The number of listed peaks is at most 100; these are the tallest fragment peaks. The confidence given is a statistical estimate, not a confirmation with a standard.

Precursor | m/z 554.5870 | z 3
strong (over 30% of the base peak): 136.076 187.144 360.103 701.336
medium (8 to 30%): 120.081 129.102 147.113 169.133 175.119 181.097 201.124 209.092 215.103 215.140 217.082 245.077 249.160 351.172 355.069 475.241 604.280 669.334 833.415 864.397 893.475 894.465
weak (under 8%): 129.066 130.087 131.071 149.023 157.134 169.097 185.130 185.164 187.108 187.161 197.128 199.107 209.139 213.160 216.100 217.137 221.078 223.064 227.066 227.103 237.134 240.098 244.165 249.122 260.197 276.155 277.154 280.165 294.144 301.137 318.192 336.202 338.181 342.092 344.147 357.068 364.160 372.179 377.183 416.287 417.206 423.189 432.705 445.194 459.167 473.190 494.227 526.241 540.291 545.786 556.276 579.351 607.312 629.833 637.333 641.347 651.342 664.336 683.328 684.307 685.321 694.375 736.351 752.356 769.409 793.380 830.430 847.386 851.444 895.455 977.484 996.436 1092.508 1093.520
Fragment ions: 136.076 [immonium Y], 175.119 [y1], 199.107 [a2], 209.092 [b2-H2O], 227.103 [b2], 338.181 [y2], 342.092 [internal-DED-H2O], 344.147 [internal-VDE], 351.172 [y5^2], 360.103 [internal-DED], 364.160 [internal-PEH], 423.189 [b4-H2O], 432.705 [y6^2], 473.190 [internal-DEDL], 475.241 [y3], 604.280 [y4], 683.328 [y5-H2O], 684.307 [y5-NH3], 701.336 [y5], 864.397 [y6], 977.484 [y7], 1092.508 [y8], 1093.520 [y8 13C]
Possible identities:
1. EPVDEDLYPEHYR, probability 99%
Modified residues: none; Mass error: +1.4 ppm; Protein: DNA (cytosine-5)-methyltransferase 1 (DNMT1, P26358); Protein positions: 962-974; Species: Homo sapiens; Neutral mass: 1660.739 Da

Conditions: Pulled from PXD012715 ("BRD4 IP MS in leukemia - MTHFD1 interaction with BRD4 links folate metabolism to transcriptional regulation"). Sample from Homo sapiens. Experimental condition: material: nuclear extract of leukemia cells; extract: BRD4 immunopurification, on-bead digest. The proteins had been digested by trypsin. Instrument and fragmentation method: Q Exactive, HCD.